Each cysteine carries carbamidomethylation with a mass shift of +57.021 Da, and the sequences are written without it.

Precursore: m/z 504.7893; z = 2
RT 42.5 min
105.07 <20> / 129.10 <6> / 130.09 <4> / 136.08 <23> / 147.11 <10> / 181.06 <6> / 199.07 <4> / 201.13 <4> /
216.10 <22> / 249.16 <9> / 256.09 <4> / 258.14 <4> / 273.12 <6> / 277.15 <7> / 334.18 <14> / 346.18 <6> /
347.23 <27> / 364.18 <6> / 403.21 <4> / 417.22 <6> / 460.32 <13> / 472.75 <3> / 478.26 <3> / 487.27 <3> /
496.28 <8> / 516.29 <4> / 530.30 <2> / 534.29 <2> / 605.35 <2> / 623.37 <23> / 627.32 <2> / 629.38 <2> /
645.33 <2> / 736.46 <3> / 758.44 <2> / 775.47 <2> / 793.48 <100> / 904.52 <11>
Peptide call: SQGLYISLK, high
Calculated monoisotopic mass: 1007.5651 Da | Intensity explained: 78% | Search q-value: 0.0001 | Observed mass: 1007.564 Da | Order taken from the database: S1-Q2, S7-L8
Peak identities:
793.48 → y7
347.23 → y3
623.37 → y5
136.08 → immonium Y
216.10 → b2
334.18 → int(GLY)
460.32 → y4
904.52 → y8-NH3
147.11 → y1
249.16 → int(LY-CO)
496.28 → precursor-NH3 2+
277.15 → int(LY)
273.12 → b3
364.18 → int(YIS)
199.07 → b2-NH3
256.09 → b3-NH3
736.46 → y6
775.47 → y7-H2O
605.35 → y5-H2O
645.33 → b6-NH3

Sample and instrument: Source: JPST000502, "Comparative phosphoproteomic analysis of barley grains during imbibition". Recorded for this sample: organism: Hordeum vulgare; strain: Golden Promise; material: embryo; extract: phosphopeptide enrichment (HAMMOC, titania). The proteins had been digested by trypsin. Acquired on TripleTOF 5600.